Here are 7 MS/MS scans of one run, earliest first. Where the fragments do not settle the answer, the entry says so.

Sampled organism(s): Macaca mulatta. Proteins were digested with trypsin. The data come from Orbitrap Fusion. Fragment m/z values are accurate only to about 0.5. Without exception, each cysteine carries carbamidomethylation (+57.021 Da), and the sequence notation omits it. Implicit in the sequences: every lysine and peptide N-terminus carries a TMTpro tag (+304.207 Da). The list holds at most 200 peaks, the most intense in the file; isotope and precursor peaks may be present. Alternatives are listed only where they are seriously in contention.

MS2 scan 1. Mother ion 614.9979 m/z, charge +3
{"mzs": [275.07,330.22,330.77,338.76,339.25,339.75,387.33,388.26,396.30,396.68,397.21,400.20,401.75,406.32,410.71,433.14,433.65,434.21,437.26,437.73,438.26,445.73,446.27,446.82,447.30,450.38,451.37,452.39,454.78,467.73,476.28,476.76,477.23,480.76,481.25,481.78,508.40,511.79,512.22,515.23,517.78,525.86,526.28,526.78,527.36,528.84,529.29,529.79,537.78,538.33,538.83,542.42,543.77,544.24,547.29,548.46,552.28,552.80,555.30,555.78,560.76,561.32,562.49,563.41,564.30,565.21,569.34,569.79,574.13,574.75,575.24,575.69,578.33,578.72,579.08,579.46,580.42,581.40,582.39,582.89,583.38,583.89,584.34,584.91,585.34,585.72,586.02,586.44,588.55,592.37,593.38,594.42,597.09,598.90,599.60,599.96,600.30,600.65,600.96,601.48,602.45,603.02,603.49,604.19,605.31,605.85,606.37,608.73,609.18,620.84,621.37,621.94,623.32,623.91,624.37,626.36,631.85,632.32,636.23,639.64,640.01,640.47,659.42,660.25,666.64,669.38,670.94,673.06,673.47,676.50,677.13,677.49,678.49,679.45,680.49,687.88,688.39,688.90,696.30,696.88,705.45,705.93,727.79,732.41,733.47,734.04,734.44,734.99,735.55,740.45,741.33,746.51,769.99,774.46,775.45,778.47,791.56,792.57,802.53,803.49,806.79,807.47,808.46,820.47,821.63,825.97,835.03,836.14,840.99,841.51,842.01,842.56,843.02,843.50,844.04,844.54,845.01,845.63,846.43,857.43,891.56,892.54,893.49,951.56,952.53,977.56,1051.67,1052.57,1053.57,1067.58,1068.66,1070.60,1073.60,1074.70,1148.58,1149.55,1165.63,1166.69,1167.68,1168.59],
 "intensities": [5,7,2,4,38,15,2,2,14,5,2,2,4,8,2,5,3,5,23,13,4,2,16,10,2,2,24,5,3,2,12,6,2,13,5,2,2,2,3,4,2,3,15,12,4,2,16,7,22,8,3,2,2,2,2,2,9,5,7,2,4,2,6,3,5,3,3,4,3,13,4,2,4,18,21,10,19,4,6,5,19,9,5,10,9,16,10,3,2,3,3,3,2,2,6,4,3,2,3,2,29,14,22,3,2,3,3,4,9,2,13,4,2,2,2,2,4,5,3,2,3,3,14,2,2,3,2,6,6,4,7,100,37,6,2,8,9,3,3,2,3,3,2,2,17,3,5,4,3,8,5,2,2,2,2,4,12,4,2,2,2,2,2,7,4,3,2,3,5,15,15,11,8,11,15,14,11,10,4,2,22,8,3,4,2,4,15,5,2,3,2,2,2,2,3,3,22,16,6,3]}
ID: TPVMSACNPEK isolated at M+1 (0.90)
Order not shown by the fragments: P2-V3
Peak labels: 677.49 y3, 339.25 y3 2+, 678.49 y3 isotope, 602.45 b3, 451.37 y1, 437.26 b6-H2O 2+, 1165.63 b8, 891.56 b6, 580.42 y2, 583.38 b8 2+, 733.47 b4, 446.27 b6 2+, 1166.69 b8 isotope, 526.28 b7 2+, 1051.67 b7, 396.30 y4 2+, 659.42 y3-H2O, 791.56 y4, 476.28 y5 2+, 892.54 b6 isotope, 406.32 b1, 820.47 b5, 452.39 y1 isotope, 1052.57 b7 isotope, 821.63 b5 isotope, 581.40 y2 isotope, 951.56 y5, 792.57 y4 isotope, 660.25 y3-H2O isotope, 952.53 y5 isotope

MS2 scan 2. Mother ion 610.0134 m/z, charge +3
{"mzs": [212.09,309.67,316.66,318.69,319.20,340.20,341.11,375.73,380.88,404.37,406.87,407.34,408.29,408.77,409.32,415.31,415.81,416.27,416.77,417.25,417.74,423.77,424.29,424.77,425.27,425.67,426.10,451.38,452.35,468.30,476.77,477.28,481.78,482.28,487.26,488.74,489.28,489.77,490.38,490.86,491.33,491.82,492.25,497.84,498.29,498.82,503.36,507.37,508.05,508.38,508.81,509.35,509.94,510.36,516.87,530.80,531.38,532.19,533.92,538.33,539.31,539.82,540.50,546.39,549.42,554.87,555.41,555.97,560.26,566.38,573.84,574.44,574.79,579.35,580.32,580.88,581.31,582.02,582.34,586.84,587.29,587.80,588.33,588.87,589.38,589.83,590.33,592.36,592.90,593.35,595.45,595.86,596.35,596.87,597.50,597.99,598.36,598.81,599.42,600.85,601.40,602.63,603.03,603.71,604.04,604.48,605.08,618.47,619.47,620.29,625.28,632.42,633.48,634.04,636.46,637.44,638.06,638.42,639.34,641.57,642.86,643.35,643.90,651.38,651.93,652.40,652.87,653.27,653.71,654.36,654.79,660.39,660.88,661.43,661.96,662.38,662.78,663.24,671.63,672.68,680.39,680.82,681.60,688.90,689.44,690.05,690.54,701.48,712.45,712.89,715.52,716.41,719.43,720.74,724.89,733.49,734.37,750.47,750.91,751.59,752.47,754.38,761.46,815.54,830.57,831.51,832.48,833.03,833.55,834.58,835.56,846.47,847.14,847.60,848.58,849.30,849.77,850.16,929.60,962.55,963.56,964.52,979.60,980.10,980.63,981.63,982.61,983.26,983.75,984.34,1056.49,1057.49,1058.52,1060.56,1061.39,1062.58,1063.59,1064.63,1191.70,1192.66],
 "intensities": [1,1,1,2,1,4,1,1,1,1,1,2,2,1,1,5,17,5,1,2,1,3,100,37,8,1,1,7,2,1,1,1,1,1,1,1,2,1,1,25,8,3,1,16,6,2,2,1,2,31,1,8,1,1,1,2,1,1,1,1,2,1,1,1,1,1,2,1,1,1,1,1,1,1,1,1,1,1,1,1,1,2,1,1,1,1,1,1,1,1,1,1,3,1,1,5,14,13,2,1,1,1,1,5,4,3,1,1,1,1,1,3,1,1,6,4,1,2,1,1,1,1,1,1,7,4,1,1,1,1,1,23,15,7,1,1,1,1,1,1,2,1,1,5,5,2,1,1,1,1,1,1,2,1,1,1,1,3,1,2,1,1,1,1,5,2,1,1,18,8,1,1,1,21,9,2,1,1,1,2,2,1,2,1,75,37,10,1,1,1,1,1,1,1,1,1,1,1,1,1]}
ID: VVESNFPNQGK isolated at M+1 (0.90)
Order not shown by the fragments: V1-E3, S4-N5
Peak labels: 424.29 y5 2+, 980.63 b6, 981.63 b6 isotope, 508.38 y2, 490.86 b6 2+, 660.39 b9 2+, 847.60 y5, 833.55 b5, 497.84 y6 2+, 598.36 y8 2+, 848.58 y5 isotope, 834.58 b5 isotope, 451.38 y1, 636.46 y3, 688.90 b10 2+, 830.57 y5-NH3, 750.47 y4, 632.42 b3, 596.35 b8 2+, 831.51 y5-NH3 isotope, 962.55 b6-H2O, 963.56 b6-H2O isotope, 452.35 y1 isotope, 633.48 b3 isotope

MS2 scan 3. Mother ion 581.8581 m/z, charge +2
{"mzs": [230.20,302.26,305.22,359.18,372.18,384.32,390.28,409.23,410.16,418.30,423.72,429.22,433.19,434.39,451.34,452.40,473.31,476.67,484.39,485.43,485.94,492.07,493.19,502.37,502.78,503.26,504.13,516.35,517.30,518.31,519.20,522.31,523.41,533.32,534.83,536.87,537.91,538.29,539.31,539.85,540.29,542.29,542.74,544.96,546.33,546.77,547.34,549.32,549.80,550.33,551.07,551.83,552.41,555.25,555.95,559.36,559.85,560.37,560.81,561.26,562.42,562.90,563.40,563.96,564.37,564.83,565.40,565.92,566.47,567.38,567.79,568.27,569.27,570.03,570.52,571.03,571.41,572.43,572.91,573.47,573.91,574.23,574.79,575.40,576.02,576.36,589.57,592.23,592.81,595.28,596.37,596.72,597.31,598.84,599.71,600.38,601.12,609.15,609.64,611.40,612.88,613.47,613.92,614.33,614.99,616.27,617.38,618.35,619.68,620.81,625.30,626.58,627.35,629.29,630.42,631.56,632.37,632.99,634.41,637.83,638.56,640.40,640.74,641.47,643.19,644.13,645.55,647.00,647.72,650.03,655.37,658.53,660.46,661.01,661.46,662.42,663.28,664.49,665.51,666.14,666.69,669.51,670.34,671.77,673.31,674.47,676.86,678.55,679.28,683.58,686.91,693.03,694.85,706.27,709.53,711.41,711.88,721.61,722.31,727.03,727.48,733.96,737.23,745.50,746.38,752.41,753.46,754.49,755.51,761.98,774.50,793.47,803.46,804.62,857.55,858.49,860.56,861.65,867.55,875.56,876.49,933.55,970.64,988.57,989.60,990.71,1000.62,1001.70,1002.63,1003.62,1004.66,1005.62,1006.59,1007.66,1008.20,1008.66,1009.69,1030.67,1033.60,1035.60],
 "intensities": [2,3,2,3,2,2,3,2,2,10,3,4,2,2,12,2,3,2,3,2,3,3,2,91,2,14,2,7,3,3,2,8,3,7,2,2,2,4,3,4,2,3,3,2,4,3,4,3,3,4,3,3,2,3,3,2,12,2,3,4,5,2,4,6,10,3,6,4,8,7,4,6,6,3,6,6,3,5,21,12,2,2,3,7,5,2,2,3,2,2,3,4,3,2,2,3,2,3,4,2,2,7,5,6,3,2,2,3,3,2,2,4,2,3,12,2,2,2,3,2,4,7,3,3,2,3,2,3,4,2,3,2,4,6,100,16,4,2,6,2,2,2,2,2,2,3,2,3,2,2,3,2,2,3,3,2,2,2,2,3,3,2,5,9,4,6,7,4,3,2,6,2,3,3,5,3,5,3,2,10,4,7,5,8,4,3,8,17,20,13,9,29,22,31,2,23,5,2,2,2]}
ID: LQDLTLR (0.65)
Peak labels: 661.46 b3, 502.37 y4, 572.91 prec-H2O 2+, 662.42 b3 isotope, 875.56 b5, 418.30 b1, 745.50 y6, 774.50 b4, 857.55 b5-H2O, 970.64 b6-H2O, 876.49 b5 isotope, 746.38 y6 isotope

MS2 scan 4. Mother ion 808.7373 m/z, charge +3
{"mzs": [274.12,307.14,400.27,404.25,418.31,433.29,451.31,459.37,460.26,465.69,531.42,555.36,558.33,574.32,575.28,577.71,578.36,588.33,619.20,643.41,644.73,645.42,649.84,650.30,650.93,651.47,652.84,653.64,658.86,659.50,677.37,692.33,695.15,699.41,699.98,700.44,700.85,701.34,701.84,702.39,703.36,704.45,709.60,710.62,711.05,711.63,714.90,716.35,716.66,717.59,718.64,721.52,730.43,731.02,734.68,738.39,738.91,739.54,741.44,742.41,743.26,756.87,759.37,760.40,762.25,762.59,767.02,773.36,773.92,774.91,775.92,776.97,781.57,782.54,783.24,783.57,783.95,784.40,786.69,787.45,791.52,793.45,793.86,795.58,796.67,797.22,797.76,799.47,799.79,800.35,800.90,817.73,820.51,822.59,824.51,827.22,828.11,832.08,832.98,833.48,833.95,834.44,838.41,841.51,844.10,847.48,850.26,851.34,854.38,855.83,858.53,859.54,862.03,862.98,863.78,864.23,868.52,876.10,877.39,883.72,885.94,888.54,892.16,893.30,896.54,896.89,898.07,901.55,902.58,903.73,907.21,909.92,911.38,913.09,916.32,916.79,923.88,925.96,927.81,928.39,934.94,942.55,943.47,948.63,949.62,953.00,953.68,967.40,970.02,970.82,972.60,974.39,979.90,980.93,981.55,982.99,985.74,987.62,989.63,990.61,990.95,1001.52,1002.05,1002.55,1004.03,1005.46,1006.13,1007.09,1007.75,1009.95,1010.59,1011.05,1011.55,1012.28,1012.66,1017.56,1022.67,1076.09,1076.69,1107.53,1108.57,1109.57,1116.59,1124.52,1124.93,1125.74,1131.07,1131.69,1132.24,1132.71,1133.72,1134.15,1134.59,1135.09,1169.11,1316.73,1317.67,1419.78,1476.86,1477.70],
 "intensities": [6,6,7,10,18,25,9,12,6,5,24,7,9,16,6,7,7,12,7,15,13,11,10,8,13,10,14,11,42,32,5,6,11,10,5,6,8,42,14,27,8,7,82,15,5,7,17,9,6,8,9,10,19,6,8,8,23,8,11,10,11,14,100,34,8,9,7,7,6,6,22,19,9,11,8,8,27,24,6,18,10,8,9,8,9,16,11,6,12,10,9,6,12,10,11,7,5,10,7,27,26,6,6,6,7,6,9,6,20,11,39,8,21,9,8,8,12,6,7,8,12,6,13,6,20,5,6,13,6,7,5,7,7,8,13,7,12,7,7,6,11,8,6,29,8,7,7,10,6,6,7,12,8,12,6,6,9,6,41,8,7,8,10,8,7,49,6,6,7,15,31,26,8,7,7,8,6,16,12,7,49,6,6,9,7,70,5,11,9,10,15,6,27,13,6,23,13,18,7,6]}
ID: QPLSSMCPTIM(ox)VGQDGQVR (0.99)
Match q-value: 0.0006 | Order not shown by the fragments: P2-L3, S5-M6, P8-I10, G16-Q17
Peak labels: 759.37 y7, 1125.74 b18 2+, 1005.46 y9, 1108.57 b7, 658.86 y12 2+, 701.34 b10-H2O 2+, 858.53 y8, 760.40 y7 isotope, 948.63 b6, 783.95 b11 2+, 702.39 y6, 833.48 b12 2+, 433.29 b1, 738.91 y13 2+, 1316.73 y12, 862.03 b13 2+, 730.43 b4, 1419.78 b10, 1076.09 b17 2+, 574.32 y5, 643.41 b3, 1317.67 y12 isotope, 459.37 y4, 859.54 y8 isotope, 949.62 b6 isotope, 703.36 y6 isotope, 274.12 y2, 575.28 y5 isotope, 799.47 b5-H2O, 1109.57 b7 isotope

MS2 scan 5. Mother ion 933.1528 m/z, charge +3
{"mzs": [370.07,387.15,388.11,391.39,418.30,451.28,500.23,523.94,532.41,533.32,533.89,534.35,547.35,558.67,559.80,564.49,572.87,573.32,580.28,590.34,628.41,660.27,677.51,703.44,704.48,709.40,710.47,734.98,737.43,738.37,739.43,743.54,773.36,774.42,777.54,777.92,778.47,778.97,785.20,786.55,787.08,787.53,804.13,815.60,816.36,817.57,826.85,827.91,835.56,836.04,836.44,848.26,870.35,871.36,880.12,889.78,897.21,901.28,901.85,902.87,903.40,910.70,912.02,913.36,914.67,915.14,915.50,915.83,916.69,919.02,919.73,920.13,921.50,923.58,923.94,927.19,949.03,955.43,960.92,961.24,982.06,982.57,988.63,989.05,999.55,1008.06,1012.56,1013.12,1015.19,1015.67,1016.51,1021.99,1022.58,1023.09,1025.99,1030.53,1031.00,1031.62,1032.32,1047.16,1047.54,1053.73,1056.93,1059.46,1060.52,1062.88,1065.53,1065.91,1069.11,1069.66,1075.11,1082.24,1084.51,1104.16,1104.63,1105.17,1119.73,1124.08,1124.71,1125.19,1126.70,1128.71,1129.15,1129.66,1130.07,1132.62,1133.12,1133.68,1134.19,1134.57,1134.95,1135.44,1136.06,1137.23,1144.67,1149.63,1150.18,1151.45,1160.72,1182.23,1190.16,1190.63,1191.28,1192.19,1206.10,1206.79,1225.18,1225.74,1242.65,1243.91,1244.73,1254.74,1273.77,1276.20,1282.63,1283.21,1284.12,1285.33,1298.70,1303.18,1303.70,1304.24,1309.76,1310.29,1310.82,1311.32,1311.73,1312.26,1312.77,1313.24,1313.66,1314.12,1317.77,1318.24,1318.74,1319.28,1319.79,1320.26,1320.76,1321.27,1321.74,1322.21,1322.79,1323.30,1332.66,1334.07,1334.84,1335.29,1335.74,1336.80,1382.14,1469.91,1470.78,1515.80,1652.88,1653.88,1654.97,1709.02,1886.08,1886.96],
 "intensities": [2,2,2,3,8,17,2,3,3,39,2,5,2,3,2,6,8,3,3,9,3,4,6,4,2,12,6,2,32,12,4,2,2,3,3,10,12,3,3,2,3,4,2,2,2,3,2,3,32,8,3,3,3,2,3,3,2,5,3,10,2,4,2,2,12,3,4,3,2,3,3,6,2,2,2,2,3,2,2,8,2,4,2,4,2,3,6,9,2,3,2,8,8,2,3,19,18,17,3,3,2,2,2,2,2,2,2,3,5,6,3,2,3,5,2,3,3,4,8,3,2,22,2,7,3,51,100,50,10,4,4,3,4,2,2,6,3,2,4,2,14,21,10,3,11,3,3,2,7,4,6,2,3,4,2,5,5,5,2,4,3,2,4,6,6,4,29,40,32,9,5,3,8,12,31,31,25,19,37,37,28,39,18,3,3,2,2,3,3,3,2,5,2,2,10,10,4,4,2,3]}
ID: no peptide assigned

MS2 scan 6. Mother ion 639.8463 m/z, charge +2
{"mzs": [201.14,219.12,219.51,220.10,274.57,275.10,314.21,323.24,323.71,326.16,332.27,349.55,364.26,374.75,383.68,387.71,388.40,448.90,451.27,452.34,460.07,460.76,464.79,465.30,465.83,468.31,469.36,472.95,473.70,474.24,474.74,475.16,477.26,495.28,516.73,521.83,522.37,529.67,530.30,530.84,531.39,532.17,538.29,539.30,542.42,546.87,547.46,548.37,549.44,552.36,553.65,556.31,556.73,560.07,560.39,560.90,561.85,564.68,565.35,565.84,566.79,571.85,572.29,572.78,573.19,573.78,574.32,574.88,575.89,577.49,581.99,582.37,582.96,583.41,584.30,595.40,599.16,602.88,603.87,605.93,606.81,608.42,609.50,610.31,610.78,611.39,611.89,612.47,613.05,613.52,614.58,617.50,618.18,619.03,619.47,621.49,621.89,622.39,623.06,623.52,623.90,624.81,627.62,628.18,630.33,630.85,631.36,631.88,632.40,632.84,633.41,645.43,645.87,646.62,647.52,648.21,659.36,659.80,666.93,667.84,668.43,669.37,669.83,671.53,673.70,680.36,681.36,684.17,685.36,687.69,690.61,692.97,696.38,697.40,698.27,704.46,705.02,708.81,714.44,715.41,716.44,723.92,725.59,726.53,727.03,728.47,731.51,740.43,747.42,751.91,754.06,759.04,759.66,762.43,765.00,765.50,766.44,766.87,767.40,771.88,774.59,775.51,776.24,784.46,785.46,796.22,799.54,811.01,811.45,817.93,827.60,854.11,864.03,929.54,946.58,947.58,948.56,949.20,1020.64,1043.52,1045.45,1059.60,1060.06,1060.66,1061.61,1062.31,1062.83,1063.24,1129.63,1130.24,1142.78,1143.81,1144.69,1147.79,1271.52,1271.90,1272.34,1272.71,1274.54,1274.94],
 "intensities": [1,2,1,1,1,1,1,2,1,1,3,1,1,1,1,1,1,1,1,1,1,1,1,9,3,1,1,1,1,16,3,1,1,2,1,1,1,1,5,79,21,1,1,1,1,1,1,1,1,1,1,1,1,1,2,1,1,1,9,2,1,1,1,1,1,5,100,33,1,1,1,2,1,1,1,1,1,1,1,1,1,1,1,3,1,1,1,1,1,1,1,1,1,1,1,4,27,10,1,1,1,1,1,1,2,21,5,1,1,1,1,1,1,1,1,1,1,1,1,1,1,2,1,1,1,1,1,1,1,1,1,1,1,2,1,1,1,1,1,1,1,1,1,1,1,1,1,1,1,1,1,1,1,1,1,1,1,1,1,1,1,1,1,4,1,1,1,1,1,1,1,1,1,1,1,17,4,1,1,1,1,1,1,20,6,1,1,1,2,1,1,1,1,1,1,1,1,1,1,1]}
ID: no confident match

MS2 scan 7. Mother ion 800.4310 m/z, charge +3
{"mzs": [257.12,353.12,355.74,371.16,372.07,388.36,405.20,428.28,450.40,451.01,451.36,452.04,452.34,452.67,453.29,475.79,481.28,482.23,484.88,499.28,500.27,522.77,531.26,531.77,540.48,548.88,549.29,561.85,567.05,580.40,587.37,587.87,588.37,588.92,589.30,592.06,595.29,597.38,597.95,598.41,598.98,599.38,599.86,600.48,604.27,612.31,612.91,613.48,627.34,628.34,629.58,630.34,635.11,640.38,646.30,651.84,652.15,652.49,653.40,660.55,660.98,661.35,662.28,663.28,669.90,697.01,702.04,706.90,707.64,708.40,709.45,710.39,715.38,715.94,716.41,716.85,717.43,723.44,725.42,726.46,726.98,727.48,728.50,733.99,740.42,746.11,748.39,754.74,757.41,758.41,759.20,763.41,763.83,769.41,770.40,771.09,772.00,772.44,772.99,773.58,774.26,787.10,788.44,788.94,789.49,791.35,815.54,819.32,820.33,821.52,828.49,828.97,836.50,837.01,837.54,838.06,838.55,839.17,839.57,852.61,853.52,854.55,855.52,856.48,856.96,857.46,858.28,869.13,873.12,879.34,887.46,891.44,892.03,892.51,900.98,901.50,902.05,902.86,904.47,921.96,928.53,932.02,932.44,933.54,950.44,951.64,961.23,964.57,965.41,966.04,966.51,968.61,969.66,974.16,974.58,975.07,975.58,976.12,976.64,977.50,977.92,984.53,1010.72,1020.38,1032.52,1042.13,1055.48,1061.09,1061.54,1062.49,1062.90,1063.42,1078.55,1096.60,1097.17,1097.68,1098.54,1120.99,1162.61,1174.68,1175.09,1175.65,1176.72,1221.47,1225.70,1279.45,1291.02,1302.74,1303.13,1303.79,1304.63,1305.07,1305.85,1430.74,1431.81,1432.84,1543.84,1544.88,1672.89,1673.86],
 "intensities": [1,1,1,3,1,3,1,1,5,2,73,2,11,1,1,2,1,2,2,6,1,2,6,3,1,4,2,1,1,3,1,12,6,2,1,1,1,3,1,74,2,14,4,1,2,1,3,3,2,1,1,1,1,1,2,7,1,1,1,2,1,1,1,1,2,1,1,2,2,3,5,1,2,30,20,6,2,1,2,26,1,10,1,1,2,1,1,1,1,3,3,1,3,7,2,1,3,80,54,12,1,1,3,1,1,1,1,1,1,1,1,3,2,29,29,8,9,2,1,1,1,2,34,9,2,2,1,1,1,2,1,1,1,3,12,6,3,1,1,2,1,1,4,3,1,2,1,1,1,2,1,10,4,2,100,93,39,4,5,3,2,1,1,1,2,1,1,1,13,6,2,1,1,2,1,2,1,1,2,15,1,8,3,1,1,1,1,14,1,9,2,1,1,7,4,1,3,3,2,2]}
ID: unknown